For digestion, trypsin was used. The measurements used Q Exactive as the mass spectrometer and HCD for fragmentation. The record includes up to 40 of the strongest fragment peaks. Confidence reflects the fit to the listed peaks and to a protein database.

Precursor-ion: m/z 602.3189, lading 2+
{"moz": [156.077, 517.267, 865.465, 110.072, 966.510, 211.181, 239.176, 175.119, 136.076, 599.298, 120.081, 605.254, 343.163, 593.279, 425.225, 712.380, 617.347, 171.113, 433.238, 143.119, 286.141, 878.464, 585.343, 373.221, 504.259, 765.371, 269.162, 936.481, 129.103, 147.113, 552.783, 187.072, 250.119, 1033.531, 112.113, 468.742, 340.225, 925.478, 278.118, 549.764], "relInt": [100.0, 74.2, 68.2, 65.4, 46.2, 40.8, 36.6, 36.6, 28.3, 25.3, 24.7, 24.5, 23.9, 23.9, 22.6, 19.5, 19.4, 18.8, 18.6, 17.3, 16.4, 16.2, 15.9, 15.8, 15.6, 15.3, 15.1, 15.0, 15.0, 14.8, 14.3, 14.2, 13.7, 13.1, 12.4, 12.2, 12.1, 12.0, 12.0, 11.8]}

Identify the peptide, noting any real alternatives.
VAPSHIGC(+57.02)LIH (99%)

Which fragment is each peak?
110.072 [H immonium], 143.119 [a2+], 156.077 [y1+], 171.113 [b2+], 269.162 [y2+], 425.225 [y7++], 468.742 [y8++], 517.267 [y9++], 552.783 [y10++], 599.298 [y5+], 712.380 [y6+], 936.481 [y8+], 1033.531 [y9+]

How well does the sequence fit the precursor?
Theoretical m/z = 602.3188, thus error = +0.2 ppm.

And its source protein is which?
DNA-directed RNA polymerase subunit (TWISTNB, A0A8V0XI01, Gallus gallus), residues 203 to 213.